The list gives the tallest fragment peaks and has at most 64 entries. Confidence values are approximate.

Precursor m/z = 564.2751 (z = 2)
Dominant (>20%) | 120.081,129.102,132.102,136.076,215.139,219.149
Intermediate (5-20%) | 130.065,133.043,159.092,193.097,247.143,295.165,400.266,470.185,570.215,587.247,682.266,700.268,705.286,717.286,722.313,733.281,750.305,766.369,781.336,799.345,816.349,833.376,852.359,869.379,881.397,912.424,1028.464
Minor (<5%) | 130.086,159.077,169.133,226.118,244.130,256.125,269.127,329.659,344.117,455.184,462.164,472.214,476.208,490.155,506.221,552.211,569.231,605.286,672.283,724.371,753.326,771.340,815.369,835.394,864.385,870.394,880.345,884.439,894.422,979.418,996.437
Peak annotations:
132.102: y1
295.165: y2
766.369: y7
881.397: y8
1028.464: y9
247.143: b2
605.286: b5
833.376: b8
996.437: b9
506.221: y5-NH3
815.369: b8-H2O
816.349: b8-NH3
979.418: b9-NH3
219.149: a2
244.130: internal-DK
344.117: internal-DGNG
120.081: imm. F
136.076: imm. Y
Putative peptide: VFDKDGNGYI
Certainty: 0.99
Mass error: +5.5 ppm
Intensity explained: 48%
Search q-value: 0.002
Taxon: Homo sapiens
Residues the ladder does not order: K4-D5, G6-G8

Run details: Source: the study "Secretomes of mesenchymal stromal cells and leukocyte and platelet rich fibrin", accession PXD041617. Organism of origin: Homo sapiens. Sample details: material: L-PRF conditioned medium; extract: conditioned medium, 3 kDa ultrafiltration. Protease for the digest: trypsin. Acquisition details: instrument LTQ Orbitrap Elite, fragmentation HCD.